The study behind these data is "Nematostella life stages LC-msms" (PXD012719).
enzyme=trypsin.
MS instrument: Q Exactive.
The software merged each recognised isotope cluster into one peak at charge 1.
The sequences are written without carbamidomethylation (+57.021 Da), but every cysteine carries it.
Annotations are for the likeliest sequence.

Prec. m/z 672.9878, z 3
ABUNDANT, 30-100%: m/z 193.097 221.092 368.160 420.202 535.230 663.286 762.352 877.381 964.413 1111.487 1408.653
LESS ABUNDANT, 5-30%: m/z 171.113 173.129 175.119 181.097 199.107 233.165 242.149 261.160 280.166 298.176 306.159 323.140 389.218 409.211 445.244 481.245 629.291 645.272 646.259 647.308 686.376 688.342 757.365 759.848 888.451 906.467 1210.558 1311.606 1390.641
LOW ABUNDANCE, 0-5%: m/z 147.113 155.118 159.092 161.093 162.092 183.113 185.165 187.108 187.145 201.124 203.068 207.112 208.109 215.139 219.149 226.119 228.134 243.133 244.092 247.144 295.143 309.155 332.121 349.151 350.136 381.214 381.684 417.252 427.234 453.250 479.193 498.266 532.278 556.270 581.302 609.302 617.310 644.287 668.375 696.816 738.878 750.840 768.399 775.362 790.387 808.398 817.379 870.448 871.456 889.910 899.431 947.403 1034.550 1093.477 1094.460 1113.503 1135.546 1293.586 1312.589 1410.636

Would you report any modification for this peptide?
None.

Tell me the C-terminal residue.
R, that is, arginine.

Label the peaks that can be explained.
| m/z | ion |
|---|---|
| 171.113 | PT-CO internal |
| 173.129 | TV-CO internal |
| 175.119 | y1 |
| 181.097 | PT-H2O internal |
| 183.113 | TV-H2O internal |
| 193.097 | a2 |
| 199.107 | PT internal |
| 201.124 | TV internal |
| 203.068 | SD internal |
| 219.149 | VF-CO internal |
| 221.092 | b2 |
| 226.119 | QP internal |
| 228.134 | VQ internal |
| 233.165 | FI-CO internal |
| 242.149 | IQ internal |
| 244.092 | QD internal |
| 247.144 | VF internal |
| 261.160 | FI internal |
| 280.166 | PTV-H2O internal |
| 298.176 | PTV internal |
| 306.159 | y2 |
| 323.140 | y5-H2O^2+ |
| 332.121 | FSD-H2O internal |
| 350.136 | FSD internal |
| 368.160 | b3 |
| 381.684 | y6^2+ |
| 389.218 | FIQ internal |
| 420.202 | y3 |
| 445.244 | PTVF internal |
| 453.250 | a4 |
| 481.245 | b4 |
| 532.278 | PTVFS internal |
| 535.230 | y4 |
| 609.302 | b5 |
| 645.272 | y5-H2O |
| 646.259 | y5-NH3 |
| 647.308 | PTVFSD internal |
| 663.286 | y5 |
| 688.342 | b6-H2O |
| 759.848 | y13-H2O^2+ |
| 762.352 | y6 |
| 877.381 | y7 |
| 888.451 | b8-H2O |
| 906.467 | b8 |
| 964.413 | y8 |
| 1093.477 | y9-H2O |
| 1094.460 | y9-NH3 |
| 1111.487 | y9 |
| 1210.558 | y10 |
| 1293.586 | y11-H2O |
| 1311.606 | y11 |
| 1390.641 | y12-H2O |
| 1408.653 | y12 |

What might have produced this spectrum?
GYFIQPTVFSDVQDNMR, probability 0.99

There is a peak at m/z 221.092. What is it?
m/z 221.092 is b2: the first 2 residues (GY), charge 1+.